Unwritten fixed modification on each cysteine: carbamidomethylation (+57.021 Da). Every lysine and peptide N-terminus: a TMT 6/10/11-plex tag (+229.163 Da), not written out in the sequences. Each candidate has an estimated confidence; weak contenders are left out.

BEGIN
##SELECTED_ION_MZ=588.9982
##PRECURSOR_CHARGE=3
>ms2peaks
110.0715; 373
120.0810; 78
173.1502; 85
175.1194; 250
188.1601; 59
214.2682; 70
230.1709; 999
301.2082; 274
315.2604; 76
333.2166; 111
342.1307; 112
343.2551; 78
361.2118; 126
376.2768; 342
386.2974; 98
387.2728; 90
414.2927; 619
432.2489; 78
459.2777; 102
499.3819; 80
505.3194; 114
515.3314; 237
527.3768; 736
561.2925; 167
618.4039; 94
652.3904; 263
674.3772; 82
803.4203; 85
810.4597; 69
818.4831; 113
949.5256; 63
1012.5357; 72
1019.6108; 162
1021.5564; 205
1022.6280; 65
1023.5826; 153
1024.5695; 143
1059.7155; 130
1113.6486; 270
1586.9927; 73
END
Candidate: ALLPEDSGTHQVLR (confidence 0.99)
Modifications: only the fixed ones
Formula: C74[13C]4H130N21[15N]O24
Theoretical neutral mass: 1763.9733 Da
Backbone bonds with an ion: 8 of 13
Protein: Polypeptide N-acetylgalactosaminyltransferase 5 (GALNT5, Q7Z7M9)
Protein positions: 412-425
Observed mass: 1763.973 Da
Peak assignments: 175.1194 (y1+) | 387.2728 (y3+) | 515.3314 (y4+) | 652.3904 (y5+) | 810.4597 (y7+) | 301.2082 (b1+) | 414.2927 (b2+) | 527.3768 (b3+) | 386.2974 (a2+) | 499.3819 (a3+) | 342.1307 (internal-PED) | 110.0715 (H immonium) | 230.1709 (tag ion)

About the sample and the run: Organism of origin: Homo sapiens. Sample details: strain: iPSC line with NKX2-1 GFP and SFTPC tdTomato reporters; material: iPSC-derived alveolar epithelial type 2 cells; genotype: doxycycline-inducible KRAS G12D in AAVS1; extract: whole proteome; tmt mix: doxycycline vs vehicle. Digestion of the proteins employed trypsin. Spectra were acquired on Q Exactive HF-X. Processing: isotope clusters collapsed and converted to charge 1; other peaks left as measured.